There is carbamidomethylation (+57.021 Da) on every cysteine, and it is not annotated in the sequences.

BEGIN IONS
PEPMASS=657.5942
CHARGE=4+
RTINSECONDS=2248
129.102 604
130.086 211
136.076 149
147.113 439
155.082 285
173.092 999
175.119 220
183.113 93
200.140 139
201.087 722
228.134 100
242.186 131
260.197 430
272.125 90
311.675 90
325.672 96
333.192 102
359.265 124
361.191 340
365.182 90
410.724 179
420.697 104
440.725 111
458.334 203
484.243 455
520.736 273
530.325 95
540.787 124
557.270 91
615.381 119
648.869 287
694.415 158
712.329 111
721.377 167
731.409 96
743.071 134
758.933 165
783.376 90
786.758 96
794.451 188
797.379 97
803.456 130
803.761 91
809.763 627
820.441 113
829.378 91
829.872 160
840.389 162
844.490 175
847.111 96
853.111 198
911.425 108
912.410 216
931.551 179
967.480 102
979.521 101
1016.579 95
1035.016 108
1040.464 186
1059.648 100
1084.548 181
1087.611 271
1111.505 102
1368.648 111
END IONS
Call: AEAERPEEQAEASGLKKETDVVLK (0.99)
Monoisotopic mass: 2626.3450 Da; Explained intensity: 54%; Bonds covered: 16 of 23; Protein match: A-kinase anchor protein 12 (AKAP12, Q02952); Position in protein: 1072-1095; Residues the ladder does not order: A1-E2, P6-E8, A12-S13, G14-L15, E18-D20
Matched peaks:
y1-H2O: 129.102
y1-NH3: 130.086
y1: 147.113
a2: 173.092
b2: 201.087
y2-H2O: 242.186
y2: 260.197
b3: 272.125
y3: 359.265
y4: 458.334
b9++: 520.736
y9++: 530.325
b5: 557.270
y11++: 615.381
y13++: 694.415
y20+++: 743.071
y14++: 758.933
y15++: 794.451
y7: 803.456
y22+++: 809.763
b8: 912.410
y8: 931.551
b9: 1040.464
y9: 1059.648
b10: 1111.505

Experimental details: organism=Homo sapiens. Conditions of this sample: clinical group: histologically normal; time: fetal; material: ovary; extract: basic reversed-phase peptide fractionation; method: basic reversed-phase fractionation, LTQ Orbitrap Elite; fraction: 22. Protein digestion was performed with trypsin. The experiment used HCD for fragmentation.